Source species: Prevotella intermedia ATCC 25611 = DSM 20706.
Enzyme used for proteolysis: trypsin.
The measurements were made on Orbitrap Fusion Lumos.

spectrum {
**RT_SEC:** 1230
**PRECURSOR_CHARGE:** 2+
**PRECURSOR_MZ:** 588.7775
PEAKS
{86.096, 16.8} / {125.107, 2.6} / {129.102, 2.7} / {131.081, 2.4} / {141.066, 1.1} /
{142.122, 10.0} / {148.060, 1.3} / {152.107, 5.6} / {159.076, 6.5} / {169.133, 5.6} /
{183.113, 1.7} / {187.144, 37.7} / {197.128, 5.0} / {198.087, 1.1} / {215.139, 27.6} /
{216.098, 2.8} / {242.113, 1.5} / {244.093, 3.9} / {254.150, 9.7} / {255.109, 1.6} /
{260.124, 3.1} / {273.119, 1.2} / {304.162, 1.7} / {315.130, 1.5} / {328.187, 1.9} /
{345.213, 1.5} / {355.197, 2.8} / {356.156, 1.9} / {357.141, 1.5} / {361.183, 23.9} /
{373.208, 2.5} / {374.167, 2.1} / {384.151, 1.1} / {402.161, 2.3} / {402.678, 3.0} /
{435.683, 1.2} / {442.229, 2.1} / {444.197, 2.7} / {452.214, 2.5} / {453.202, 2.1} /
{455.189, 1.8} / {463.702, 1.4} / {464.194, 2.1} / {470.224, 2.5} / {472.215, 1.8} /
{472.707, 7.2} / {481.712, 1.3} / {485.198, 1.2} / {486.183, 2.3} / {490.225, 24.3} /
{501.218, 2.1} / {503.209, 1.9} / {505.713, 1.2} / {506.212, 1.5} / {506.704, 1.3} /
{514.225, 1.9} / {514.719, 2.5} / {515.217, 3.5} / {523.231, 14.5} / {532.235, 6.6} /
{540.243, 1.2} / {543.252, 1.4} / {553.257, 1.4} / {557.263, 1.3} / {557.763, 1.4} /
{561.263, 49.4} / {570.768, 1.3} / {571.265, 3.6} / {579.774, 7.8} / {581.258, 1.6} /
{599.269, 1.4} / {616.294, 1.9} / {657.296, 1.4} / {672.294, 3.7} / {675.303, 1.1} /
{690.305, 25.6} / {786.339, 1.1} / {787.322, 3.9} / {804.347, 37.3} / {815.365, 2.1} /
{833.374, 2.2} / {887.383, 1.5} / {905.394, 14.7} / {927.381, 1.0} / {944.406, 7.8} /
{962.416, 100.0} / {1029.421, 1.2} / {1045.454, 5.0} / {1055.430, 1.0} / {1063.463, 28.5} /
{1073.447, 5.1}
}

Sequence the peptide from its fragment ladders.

Precursor record: m/z 588.7775 | charge 2+ | neutral mass 1175.540 Da.

y series, read from the C-terminus, beginning at water plus a proton (19.018):
y1 148.060: +129.042 = E
y2 304.162: +156.102 = R
y3 361.183: +57.021 = G
y4 490.225: +129.042 = E
y5 561.263: +71.038 = A
y6 690.305: +129.042 = E
y7 804.347: +114.042 = N
y8 905.394: +101.047 = T
y9 962.416: +57.022 = G
y10 1063.463: +101.047 = T
Last y -> MH+ (whole peptide): 113.08 = L/I

b series, N-terminal residue first, counted from a proton (1.007):
b2 215.139: +214.132 = possibly L/I + T
b4 373.208: +158.069 = possibly A + S, or G + T
b6 616.294: +243.086 = possibly D + Q, or E + N, or G + W

Peptide: LTGTNEAEGRE | calculated mass: 1175.542 Da. Caveat: nothing in these steps tells L from I.

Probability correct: 0.99
Annotation: y1 148.060, y2 304.162, y3 361.183, y4 490.225, y5 561.263, y6 690.305, y7 804.347, y7^2 402.678, y8 905.394, y8^2 453.202, y9 962.416, y9^2 481.712, y10 1063.463, y10^2 532.235, b2 215.139, b4 373.208, b6 616.294, y4-18 472.215, y5-18 543.252, y6-18 672.294, y7-18 786.339, y7-17 787.322, y8-18 887.383, y8-18^2 444.197, y9-18 944.406, y9-18^2 472.707, y10-18 1045.454, y10-18^2 523.231, b2-18 197.128, b3-18 254.150, b4-18 355.197, b5-17 470.224, b6-17 599.269, a2 187.144, a4 345.213, precursor-18^2 579.774, TG-28 internal 131.081, TG-18 internal 141.066, TG internal 159.076, TN-18 internal 198.087, TN internal 216.098, TGT-18 internal 242.113, NE internal 244.093, GTN-18 internal 255.109, TGT internal 260.124, GTN internal 273.119, NEA internal 315.130, TGTN internal 374.167, GTNE internal 402.161, imm. L/I 86.096